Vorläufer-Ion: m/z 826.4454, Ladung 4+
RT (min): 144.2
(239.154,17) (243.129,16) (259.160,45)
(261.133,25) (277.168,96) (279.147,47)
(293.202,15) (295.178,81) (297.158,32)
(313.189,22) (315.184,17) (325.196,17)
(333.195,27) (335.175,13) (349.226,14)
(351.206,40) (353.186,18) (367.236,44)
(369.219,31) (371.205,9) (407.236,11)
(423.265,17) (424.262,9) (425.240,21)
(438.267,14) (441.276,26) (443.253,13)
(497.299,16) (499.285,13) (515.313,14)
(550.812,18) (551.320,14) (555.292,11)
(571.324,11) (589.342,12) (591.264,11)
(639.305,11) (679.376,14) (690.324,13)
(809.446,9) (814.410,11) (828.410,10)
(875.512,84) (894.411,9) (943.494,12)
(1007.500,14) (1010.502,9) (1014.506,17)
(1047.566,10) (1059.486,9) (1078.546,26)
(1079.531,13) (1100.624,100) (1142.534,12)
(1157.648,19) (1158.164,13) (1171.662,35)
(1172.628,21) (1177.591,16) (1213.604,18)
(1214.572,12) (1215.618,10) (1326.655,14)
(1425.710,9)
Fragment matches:
- internal-APQ, 297.158
- internal-AAGL, 313.189
- y9++, 438.267
- y11++, 550.812
- y7, 679.376
- b6, 690.324
- y9, 875.512
- b8, 894.411
- b9, 1007.500
- b10, 1078.546
- y11, 1100.624
- y12, 1171.662
- b11, 1177.591
Rank 1: DAFQEVFGLAVVVGEAGQSNIAPQPVGYAAGLK
Confidence in the match: low
Other contenders: n/a
Neutral mass: 3301.752 Da

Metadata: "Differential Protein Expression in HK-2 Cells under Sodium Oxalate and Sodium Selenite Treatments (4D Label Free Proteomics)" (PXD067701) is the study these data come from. Sampled organism(s): Homo sapiens. Protease: trypsin. Which instrument and fragmentation? Q Exactive and HCD.